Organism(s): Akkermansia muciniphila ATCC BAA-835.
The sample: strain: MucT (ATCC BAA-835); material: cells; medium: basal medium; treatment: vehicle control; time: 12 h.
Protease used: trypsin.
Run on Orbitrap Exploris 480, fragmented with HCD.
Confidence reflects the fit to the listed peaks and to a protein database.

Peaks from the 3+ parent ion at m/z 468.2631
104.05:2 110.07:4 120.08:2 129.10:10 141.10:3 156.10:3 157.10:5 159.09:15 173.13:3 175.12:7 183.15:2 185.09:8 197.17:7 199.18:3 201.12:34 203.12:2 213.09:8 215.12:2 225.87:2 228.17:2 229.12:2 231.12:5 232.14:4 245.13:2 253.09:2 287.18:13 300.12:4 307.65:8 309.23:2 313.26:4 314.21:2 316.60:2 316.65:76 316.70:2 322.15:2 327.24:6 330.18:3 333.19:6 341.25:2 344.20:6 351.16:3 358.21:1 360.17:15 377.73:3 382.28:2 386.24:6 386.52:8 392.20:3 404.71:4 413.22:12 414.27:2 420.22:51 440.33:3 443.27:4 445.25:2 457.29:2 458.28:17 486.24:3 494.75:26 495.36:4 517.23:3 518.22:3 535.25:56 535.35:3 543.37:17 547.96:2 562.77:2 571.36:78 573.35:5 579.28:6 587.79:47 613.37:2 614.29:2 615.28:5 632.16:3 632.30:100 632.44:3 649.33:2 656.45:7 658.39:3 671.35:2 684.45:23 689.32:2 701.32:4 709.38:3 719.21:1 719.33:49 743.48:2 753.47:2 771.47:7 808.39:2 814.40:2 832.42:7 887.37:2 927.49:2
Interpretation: KVVMIISPDSTGR
Estimated confidence: secure
Modifications: none; Precursor mass error: +1.8 ppm; Intensity explained: 73%; Bond coverage: 11 of 12; From protein: Uncharacterized protein (Amuc_0174, B2ULX4); Location: 252-264; Taxon: Akkermansia muciniphila; Residues whose order the peaks leave open: K1-V2
Marked peaks: 104.05 immonium M; 157.10 int(SP-CO); 173.13 int(IS-CO); 175.12 y1; 185.09 int(SP); 201.12 int(IS); 203.12 int(VM-CO); 213.09 int(PD); 228.17 b2; 231.12 int(VM); 232.14 y2; 245.13 int(MI); 300.12 int(SPD); 307.65 y6-H2O²⁺; 309.23 b3-H2O; 316.65 y6²⁺; 327.24 b3; 330.18 int(VVM); 333.19 y3; 344.20 int(VMI); 351.16 y7-H2O²⁺; 358.21 int(MII); 360.17 y7²⁺; 377.73 b7-NH3²⁺; 386.24 b7²⁺; 420.22 y4; 443.27 int(VVMI); 445.25 int(MIIS); 457.29 int(VMII); 458.28 b4; 517.23 y5-H2O; 518.22 y5-NH3; 535.25 y5; 543.37 a5; 571.36 b5; 614.29 y6-H2O; 615.28 y6-NH3; 632.30 y6; 684.45 b6; 701.32 y7-H2O; 719.33 y7; 743.48 a7; 753.47 b7-H2O; 771.47 b7; 814.40 y8-H2O; 832.42 y8; 927.49 y9-H2O